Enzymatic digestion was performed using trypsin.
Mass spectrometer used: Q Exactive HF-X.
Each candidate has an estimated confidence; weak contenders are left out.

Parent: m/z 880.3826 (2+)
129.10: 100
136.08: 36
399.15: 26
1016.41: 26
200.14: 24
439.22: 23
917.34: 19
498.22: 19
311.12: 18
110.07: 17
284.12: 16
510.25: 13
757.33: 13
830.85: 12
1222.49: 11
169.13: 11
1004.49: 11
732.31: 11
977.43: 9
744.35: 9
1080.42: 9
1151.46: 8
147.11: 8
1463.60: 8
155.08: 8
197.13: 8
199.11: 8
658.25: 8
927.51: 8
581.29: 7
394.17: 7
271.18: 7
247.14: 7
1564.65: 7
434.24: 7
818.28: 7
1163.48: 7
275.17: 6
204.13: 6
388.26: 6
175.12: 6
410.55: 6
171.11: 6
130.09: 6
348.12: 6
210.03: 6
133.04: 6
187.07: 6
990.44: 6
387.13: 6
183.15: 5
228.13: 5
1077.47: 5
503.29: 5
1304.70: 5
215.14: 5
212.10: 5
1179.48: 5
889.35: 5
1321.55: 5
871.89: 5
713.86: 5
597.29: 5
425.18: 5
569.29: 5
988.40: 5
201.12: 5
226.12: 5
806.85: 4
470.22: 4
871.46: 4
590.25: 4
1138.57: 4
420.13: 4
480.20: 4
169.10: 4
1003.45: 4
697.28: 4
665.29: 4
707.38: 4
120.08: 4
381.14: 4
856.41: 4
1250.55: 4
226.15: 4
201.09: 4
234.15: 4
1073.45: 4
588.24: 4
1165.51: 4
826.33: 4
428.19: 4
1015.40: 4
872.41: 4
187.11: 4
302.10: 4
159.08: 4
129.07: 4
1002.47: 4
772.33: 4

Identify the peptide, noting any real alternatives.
{"VPGEDVC[Carbamidomethyl]C[Carbamidomethyl]VYAAKYE": 0.99}

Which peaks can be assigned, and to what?
y2 311.12
y3 439.22
y4 510.25
y5 581.29
y6 744.35
y8 1003.45
y9 1163.48
y14++ 830.85
b2 197.13
b5 498.22
b6 597.29
b8 917.34
b9 1016.41
b10 1179.48
b12 1321.55
b14++ 806.85
b5-H2O 480.20
a2 169.13
a3 226.15
a5 470.22
a8 889.35
internal-AAK 271.18
internal-PGE 284.12
internal-GED 302.10
internal-PGED 399.15
internal-VC[Carbamidomethyl]C[Carbamidomethyl] 420.13
internal-YAAK 434.24
internal-PGEDVC[Carbamidomethyl] 658.25
immonium C(cam) 133.04
immonium Y 136.08

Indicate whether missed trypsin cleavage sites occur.
1, C-terminal to K13.